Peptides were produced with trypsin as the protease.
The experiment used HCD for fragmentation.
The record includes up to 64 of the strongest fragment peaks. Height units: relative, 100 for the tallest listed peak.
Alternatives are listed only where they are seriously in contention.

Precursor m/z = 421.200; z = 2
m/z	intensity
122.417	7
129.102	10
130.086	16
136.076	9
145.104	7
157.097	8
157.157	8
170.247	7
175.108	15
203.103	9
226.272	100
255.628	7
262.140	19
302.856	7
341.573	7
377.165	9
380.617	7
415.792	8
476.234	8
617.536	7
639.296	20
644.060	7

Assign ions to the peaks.
262.140 y2+, 377.165 y3+, 476.234 y4+, 639.296 y5+, 203.103 b2+, 129.102 y1-H2O+, 130.086 y1-NH3+, 175.108 a2+, 136.076 imm(Y)

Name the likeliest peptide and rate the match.
TTYVDDK [confident]